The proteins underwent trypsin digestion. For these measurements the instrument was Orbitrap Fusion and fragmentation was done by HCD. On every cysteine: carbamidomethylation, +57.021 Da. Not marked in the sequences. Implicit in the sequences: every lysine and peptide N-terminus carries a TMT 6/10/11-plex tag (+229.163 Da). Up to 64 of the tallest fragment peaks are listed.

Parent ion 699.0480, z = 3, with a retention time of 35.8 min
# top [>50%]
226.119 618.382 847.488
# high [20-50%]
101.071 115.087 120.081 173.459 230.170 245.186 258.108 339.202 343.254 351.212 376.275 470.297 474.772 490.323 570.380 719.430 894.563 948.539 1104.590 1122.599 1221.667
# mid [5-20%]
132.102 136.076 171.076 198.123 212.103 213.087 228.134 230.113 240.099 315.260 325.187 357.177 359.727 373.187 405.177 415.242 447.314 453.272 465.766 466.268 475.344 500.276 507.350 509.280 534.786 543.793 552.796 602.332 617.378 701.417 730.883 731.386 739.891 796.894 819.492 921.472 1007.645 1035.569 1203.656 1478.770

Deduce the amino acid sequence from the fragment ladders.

With a charge of 3+, the precursor at m/z 699.0480 amounts to 2094.122 Da as a neutral molecule.

y ions read from the C-terminal end; the starting point is water plus a proton (19.018):
y1 132.102: +113.084 = L/I
y2 245.186: +113.084 = L/I
y4 470.297: +225.111 = possibly P + Q (order not shown)
Mass difference, last y ion to MH+: 1624.83 = an unassigned stretch

Start at 1.007 (a proton) and follow the b series from the N-terminus:
b1 343.254: +342.247 = L/I with the terminal +229.16
b2 490.323: +147.069 = F
b3 618.382: +128.059 = Q
b4 719.430: +101.048 = T
b5 847.488: +128.058 = Q
b6 948.539: +101.051 = T
b7 1035.569: +87.030 = S
b8 1122.599: +87.030 = S
b9 1221.667: +99.068 = V
b11 1478.770: +257.103 = possibly A + W, or C(+57.02) + P, or E + Q (order not shown)

Across the two ladders, b 1478.770 to the complement of y 470.297: 147.07 = F

Sequence with mass gaps: LFQTQTSSV[gap 257.103]F[gap 225.111]LL. L = Leu or Ile.

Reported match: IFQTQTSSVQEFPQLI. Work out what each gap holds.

QE accounts for the 257.103 gap (calc. 257.101).
PQ accounts for the 225.111 gap (calc. 225.111).
Calculated mass 2094.120 Da; observed 2094.122 Da.

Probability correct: 0.99
Peak labels: PQ internal at 226.119 | b3 at 618.382 | b5 at 847.488 | b4 at 719.430 | QE internal at 258.108 | y4 at 470.297 | b2 at 490.323 | b8-18 at 1104.590 | imm. F at 120.081 | PQL internal at 339.202 | b1 at 343.254 | y2 at 245.186 | b6 at 948.539 | imm. Q at 101.071 | b8 at 1122.599 | whole tag at 230.170 | b9 at 1221.667 | b4-18 at 701.417 | b9-18 at 1203.656 | QT internal at 230.113 | b7 at 1035.569 | y4-17 at 453.272 | QEF internal at 405.177 | PQ-28 internal at 198.123 | QE-18 internal at 240.099 | QT-18 internal at 212.103 | VQ internal at 228.134 | y1 at 132.102 | b11 at 1478.770 | VQE internal at 357.177 | a1 at 315.260 | a5 at 819.492 | FPQ internal at 373.187